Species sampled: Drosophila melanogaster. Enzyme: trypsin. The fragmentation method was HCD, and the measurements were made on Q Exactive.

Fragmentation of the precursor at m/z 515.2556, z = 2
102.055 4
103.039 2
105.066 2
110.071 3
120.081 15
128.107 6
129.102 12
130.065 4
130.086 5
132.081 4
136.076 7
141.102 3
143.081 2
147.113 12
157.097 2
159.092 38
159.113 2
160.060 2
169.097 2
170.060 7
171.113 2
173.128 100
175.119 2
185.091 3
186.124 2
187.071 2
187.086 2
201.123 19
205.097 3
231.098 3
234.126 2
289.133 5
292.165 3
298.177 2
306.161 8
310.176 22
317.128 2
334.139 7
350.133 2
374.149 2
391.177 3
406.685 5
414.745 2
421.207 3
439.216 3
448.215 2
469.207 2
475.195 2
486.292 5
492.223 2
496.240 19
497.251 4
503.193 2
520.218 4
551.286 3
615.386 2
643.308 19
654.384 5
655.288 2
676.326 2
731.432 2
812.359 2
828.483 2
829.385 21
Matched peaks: 102.055 [immonium E], 120.081 [immonium F], 129.102 [y1-H2O+], 130.086 [y1-NH3+], 136.076 [immonium Y], 147.113 [y1+], 159.092 [immonium W], 173.128 [a2+], 187.071 [int GE], 201.123 [b2+], 205.097 [int FG], 292.165 [y2-H2O+], 310.176 [y2+], 334.139 [int FGE], 350.133 [int GEY], 391.177 [int WFG], 406.685 [y6-NH3++], 421.207 [y3-H2O+], 439.216 [y3+], 496.240 [y4+], 520.218 [int WFGE], 643.308 [y5+], 812.359 [y6-NH3+], 829.385 [y6+]
Peptide: SIWFGEYK
Estimated confidence: 0.99
Formula: C51H68N10O13
Bond coverage: 6 of 7
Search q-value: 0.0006
From protein: Elongation factor 1-gamma (eEF1gamma, Q9NJH0)
Protein positions: 315-322
Species: Drosophila melanogaster
Order not shown by the fragments: S1-I2